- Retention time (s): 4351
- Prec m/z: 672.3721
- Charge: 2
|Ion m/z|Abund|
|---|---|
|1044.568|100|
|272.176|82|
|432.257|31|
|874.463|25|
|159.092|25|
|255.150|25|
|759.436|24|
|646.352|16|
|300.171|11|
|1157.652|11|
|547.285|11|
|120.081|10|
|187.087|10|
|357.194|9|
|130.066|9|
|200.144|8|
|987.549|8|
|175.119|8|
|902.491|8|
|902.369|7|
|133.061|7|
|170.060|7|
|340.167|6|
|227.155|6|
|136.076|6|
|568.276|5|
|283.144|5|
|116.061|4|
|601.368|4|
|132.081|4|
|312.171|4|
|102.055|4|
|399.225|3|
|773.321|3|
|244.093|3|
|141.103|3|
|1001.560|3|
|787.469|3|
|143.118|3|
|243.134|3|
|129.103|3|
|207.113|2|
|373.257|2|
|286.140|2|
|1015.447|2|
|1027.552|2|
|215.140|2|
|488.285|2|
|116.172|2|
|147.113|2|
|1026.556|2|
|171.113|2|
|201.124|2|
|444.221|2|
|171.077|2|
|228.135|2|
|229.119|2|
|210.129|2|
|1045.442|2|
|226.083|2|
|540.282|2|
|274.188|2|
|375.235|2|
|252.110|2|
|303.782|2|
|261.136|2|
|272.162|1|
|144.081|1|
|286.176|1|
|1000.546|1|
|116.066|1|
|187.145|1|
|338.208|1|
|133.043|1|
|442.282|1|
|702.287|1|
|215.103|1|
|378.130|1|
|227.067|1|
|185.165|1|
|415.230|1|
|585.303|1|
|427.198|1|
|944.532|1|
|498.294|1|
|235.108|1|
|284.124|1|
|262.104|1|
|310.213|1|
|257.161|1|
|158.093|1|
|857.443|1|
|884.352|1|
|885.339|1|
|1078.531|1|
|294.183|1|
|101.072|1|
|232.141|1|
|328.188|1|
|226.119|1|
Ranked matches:
1. WIGLDLVDGTVR - confident, 99%
Precursor error: +3.8 ppm
Matched intensity: 64%
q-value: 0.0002
Protein match: T-complex protein 1 subunit alpha (LOC116288248, A0A6P8H3E5)
Protein positions: 491-502
Observed mass: 1342.730 Da
Order not shown by the fragments: none
Annotation:
y10 1044.57
a2 272.18
y4 432.26
y8 874.46
W immonium 159.09
y7 759.44
y6 646.35
b2 300.17
y11 1157.65
y5 547.29
b3 357.19
y9 987.55
y1 175.12
internal IGLD 399.23
internal IG-CO 143.12
internal GLD 286.14
y10-H2O isotope 1027.55
y10-H2O 1026.56
internal IG 171.11
internal TV 201.12
internal LD 229.12
y2 274.19
y3 375.24
internal VD 215.10
y4-NH3 415.23
b5 585.30
y2-NH3 257.16
y1-NH3 158.09
y8-NH3 857.44
internal DLV 328.19

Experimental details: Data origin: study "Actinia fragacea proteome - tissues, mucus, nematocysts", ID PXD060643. The sample material stems from Actinia fragacea. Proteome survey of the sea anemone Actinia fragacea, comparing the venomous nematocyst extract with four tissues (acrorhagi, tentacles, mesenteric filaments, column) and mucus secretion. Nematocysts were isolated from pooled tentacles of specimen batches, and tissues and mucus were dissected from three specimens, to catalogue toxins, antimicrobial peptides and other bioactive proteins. Sample conditions: extract: SDT buffer protein extract, trypsin digest. The peptides result from digestion with trypsin. Which instrument and fragmentation? Q Exactive HF and HCD.